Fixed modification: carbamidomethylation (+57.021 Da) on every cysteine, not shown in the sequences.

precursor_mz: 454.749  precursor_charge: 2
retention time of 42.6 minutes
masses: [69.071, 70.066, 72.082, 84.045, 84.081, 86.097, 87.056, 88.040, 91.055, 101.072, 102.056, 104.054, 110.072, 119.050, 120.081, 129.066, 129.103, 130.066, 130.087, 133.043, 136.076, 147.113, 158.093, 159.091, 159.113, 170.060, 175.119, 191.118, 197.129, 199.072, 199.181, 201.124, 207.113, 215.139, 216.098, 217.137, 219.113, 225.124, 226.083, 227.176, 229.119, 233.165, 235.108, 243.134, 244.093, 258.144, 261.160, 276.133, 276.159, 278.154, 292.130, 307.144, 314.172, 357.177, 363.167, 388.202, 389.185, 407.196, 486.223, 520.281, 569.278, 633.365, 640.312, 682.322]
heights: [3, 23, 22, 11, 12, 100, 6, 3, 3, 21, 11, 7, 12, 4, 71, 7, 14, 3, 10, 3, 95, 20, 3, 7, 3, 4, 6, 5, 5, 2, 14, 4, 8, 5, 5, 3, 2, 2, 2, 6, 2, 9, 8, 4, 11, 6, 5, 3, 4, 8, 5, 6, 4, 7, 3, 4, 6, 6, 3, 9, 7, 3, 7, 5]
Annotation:
84.045	immonium E-18
84.081	immonium K-17
86.097	immonium L/I
101.072	a2
102.056	immonium E
104.054	immonium M
120.081	immonium F
129.066	b2
129.103	y1-18
130.087	y1-17
147.113	y1
191.118	internal AF-28
199.181	internal IL-28
219.113	internal AF
227.176	internal IL
233.165	internal FI-28
258.144	y2-18
261.160	internal FI
276.133	b3
276.159	y2
389.185	y3-18
407.196	y3
520.281	y4
633.365	y5
Match: GAFILMEK, probability 0.99
Monoisotopic mass: 907.4837 Da | Bonds covered: 6 of 7 | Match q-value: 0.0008 | Neutral mass: 907.483 Da | Order not fixed by the main ion series: G1-A2
Probable co-eluting peptide: NELEAYAYQMK (3+), giving b2 244.093, y2 278.154, b3 357.177, b4 486.223, y4 569.278, y5 640.312

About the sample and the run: Cleaved with trypsin. How were the ions fragmented? By HCD.